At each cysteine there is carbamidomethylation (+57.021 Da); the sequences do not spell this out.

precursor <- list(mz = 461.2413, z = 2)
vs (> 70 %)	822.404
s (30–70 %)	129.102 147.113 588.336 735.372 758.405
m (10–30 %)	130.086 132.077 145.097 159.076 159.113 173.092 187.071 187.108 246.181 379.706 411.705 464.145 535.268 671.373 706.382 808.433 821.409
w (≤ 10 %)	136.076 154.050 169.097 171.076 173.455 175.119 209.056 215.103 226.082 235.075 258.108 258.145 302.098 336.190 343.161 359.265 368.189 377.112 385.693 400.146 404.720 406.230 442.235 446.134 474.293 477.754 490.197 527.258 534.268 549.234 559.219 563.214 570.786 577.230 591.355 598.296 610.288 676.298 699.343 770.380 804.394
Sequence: VSM(ox)NDIVK (prob. 0.99)
Mods: oxidation on M3 | Formula: C38H68N10O14S | Calculated mass: 920.4637 Da | Precursor mass error: +4.7 ppm | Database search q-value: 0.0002 | Taxon: Sulfurospirillum multivorans | Measured neutral mass: 920.468 Da
Matched peaks: y1 = 147.11, y2 = 246.18, y3 = 359.27, y4 = 474.29, y5 = 588.34, y6 = 735.37, y6^2 = 368.19, y7 = 822.40, y7^2 = 411.71, b2 = 187.11, b5 = 563.21, b6 = 676.30, y1-H2O = 129.10, y1-NH3 = 130.09, y6-CH4SO = 671.37, y6-CH4SO^2 = 336.19, y7-CH4SO = 758.41, y7-H2O = 804.39, y7-CH4SO^2 = 379.71, b2-H2O = 169.10, a2 = 159.11, int(SM(ox)) = 235.08, int(NDI) = 343.16, int(M(ox)ND) = 377.11, int(SM(ox)ND) = 464.15, int(M(ox)NDI) = 490.20

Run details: Organisms in this study: Sulfurospirillum multivorans and Sulfurospirillum cavolei NBRC 109482. Conditions of this sample: material: cells; extract: crude extract, short SDS gel cleanup. The digest was prepared with trypsin. The mass spectrometer used was Orbitrap Fusion, with HCD as the fragmentation method.